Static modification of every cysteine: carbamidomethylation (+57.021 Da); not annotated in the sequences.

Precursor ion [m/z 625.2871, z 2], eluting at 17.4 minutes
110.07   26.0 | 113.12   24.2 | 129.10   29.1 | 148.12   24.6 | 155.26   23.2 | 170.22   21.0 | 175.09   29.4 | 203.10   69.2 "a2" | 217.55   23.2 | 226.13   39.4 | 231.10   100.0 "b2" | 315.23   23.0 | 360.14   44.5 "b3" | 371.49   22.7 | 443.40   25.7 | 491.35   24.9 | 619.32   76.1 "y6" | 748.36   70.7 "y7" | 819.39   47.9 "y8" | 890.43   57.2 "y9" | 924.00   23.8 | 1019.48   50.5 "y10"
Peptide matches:
1. TEEAAESQTAGR, probability 90%
PTMs: none | Share of listed intensity explained: 59% | Bonds covered: 5 of 11 | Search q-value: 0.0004 | Taxon: Homo sapiens | Order not fixed by the main ion series: T1-E2, S7-R12

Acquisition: The material is from Homo sapiens. Conditions of this sample: material: hemodialysis membrane eluate; clinical group: end stage renal disease; treatment: hemodialysis; extract: chaotropic buffer elution; time: day 5; method: Orbitrap Exploris 480 with FAIMS. Proteins were cut into peptides with trypsin. The spectra were recorded with HCD fragmentation.